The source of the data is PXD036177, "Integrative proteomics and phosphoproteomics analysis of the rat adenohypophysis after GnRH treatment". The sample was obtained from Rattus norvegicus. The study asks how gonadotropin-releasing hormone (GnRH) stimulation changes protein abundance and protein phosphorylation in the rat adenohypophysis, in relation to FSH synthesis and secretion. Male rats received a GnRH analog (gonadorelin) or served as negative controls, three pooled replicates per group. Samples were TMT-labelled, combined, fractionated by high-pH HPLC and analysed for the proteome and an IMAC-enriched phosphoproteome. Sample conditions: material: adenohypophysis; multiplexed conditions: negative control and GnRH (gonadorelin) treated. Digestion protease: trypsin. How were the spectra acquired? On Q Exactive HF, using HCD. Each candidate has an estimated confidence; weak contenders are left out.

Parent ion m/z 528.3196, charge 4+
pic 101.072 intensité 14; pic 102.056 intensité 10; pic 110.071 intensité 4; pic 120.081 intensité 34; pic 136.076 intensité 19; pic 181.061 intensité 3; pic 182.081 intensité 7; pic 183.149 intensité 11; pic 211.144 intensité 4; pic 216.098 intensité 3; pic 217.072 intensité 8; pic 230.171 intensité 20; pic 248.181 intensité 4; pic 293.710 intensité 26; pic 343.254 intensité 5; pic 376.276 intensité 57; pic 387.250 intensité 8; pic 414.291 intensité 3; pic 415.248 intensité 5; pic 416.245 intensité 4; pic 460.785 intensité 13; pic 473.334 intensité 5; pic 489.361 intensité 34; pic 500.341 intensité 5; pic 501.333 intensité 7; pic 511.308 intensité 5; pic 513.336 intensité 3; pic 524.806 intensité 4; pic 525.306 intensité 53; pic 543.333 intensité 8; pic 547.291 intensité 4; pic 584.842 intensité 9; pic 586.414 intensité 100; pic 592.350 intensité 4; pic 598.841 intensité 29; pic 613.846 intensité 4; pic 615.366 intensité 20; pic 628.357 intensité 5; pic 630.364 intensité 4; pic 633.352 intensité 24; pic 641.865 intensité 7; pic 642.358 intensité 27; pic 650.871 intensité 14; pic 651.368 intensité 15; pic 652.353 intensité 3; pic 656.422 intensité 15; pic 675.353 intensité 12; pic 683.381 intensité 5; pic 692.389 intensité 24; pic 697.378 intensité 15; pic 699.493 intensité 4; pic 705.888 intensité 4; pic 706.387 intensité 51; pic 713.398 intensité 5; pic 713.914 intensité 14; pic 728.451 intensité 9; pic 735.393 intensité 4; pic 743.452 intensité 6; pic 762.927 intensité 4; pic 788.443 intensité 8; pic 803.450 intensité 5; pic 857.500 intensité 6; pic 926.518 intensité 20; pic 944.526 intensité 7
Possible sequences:
- [+229.1629]-GK[+229.1629]EFEFSQLPLK[+229.1629] (0.99)
Modifications: a TMT 6/10/11-plex tag on the N-terminus, a TMT 6/10/11-plex tag on K2 and a TMT 6/10/11-plex tag on K12
Formula: C91[13C]12H163N18[15N]3O25
Calculated monoisotopic mass: 2109.2443 Da
Bond coverage: 9 of 11
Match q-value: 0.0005
Neutral mass: 2109.249 Da
Stretches of unproven order: G1-E3
Explained peaks:
- imm Q, 101.072
- imm E, 102.056
- imm F, 120.081
- int(LP-CO), 183.149
- int(LP), 211.144
- int(SQ), 216.098
- cleaved tag, 230.171
- y3(2+), 293.710
- y1, 376.276
- b3(2+), 387.250
- b4(2+), 460.785
- y2, 489.361
- b5(2+), 525.306
- y3, 586.414
- b6(2+), 598.841
- b7-H2O(2+), 633.352
- b7(2+), 642.358
- b8-H2O(2+), 697.378
- y4, 699.493
- b8(2+), 706.387
- b9(2+), 762.927